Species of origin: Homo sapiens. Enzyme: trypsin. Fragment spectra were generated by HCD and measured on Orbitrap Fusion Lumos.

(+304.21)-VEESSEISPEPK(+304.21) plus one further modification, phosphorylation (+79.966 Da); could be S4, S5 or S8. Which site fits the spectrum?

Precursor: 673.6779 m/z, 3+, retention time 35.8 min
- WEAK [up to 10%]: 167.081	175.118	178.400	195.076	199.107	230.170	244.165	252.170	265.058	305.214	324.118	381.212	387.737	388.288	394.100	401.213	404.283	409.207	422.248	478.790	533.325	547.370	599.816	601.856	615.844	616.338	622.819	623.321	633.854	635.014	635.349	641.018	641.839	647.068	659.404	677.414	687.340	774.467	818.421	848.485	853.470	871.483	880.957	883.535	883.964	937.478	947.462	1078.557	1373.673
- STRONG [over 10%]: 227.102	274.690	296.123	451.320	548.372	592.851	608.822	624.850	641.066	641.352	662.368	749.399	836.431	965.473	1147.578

Site = S8; peptide = (+304.21)-VEESSEIS(+79.97)PEPK(+304.21). Ion(s) b5 at 836.431, b6 at 965.473 and b7 at 1078.557: match for S8, no match for S5. Ion evidence (b4 at 749.399, b5 at 836.431 and b6 at 965.473) fits S8, not S4.

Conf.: 0.99
Peak assignments: 451.320 y1 | 548.372 y2 | 274.690 y2++ | 677.414 y3 | 774.467 y4 | 387.737 y4++ | 404.283 b1 | 533.325 b2 | 662.368 b3 | 749.399 b4 | 836.431 b5 | 965.473 b6 | 1078.557 b7 | 659.404 y3-H2O | 422.248 y5-H3PO4++ | 478.790 y6-H3PO4++ | 818.421 b5-H2O | 947.462 b6-H2O | 1147.578 b8-H3PO4 | 1373.673 b10-H3PO4 | 937.478 a6 | 641.018 p-H3PO4+++ | 199.107 internal PE-CO | 227.102 internal PE | 265.058 internal S(+79.97)P | 394.100 internal S(+79.97)PE | 305.214 whole tag